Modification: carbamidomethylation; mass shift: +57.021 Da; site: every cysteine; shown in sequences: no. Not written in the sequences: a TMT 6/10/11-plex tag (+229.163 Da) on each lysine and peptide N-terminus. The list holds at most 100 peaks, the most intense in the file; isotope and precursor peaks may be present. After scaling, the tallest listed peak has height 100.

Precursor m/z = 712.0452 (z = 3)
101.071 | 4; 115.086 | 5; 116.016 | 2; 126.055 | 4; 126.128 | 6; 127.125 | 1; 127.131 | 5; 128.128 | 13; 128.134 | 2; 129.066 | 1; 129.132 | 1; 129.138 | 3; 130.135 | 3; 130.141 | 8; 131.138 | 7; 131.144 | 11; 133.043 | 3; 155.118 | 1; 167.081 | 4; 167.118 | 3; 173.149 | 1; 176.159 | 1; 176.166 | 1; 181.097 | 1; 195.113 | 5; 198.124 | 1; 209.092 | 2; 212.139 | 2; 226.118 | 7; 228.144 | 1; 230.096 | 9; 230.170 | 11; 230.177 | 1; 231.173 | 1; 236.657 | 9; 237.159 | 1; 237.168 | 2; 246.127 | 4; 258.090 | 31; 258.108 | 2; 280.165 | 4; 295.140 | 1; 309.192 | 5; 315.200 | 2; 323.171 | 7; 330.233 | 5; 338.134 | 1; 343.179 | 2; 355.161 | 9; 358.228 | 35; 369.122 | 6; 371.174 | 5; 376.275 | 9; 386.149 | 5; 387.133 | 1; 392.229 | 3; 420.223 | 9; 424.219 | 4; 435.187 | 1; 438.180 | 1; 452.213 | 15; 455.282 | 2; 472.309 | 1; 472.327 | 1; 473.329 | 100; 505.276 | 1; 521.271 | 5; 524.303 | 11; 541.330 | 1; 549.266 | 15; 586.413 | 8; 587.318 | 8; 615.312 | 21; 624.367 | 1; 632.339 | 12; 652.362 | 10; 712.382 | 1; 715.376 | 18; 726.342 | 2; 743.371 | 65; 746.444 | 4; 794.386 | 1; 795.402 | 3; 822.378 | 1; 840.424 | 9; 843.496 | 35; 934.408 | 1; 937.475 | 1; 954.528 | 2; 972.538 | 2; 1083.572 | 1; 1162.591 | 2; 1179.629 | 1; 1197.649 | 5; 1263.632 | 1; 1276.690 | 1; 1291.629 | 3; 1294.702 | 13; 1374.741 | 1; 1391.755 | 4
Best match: QPCQPPPQEPCIPK [confident, 99%]
Mods: only the fixed ones; Chemical formula: C88[13C]8H154N22[15N]2O26S2; Explained intensity: 83%; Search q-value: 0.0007
Annotated peaks:
* 376.28 = y_1
* 473.33 = y_2
* 237.17 = y_2²⁺
* 586.41 = y_3
* 746.44 = y_4
* 843.50 = y_5
* 972.54 = y_6
* 1197.65 = y_8
* 1294.70 = y_9
* 1391.76 = y_10
* 358.23 = b_1
* 455.28 = b_2
* 615.31 = b_3
* 743.37 = b_4
* 840.42 = b_5
* 937.48 = b_6
* 1162.59 = b_8
* 1291.63 = b_9
* 954.53 = y_6-H2O
* 1083.57 = y_7-NH3
* 1179.63 = y_8-H2O
* 1276.69 = y_9-H2O
* 1374.74 = y_10-NH3
* 726.34 = b_4-NH3
* 330.23 = a_1
* 587.32 = a_3
* 715.38 = a_4
* 1263.63 = a_9
* 167.12 = int(PP-CO)
* 195.11 = int(PP)
* 198.12 = int(QP-CO)
* 226.12 = int(QP)
* 230.10 = int(PC-CO)
* 258.09 = int(PC)
* 258.11 = int(QE)
* 323.17 = int(QPP)
* 355.16 = int(PQE)
* 369.12 = int(EPC-H2O)
* 371.17 = int(PCI)
* 386.15 = int(PCQ)
* 387.13 = int(EPC)
* 420.22 = int(QPPP)
* 452.21 = int(PPQE)
* 549.27 = int(PPPQE)
* 101.07 = imm(Q)
* 133.04 = imm(C(cam))
* 230.17 = cleaved tag
* 126.13 = tag reporter
* 127.13 = tag reporter
* 127.13 = tag reporter
* 128.13 = tag reporter
* 128.13 = tag reporter
* 129.13 = tag reporter
* 129.14 = tag reporter
* 130.14 = tag reporter
* 130.14 = tag reporter
* 131.14 = tag reporter
* 131.14 = tag reporter
* 231.17 = cleaved tag isotope

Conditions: The sample analysed here came from Homo sapiens. The sample: material: esophageal biopsy; multiplexed: Barrett's esophagus, paired adjacent normal and non-Barrett's control biopsies. Protease used: trypsin. Instrument | Q Exactive HF-X. Processing: isotope clusters collapsed and converted to charge 1; other peaks left as measured.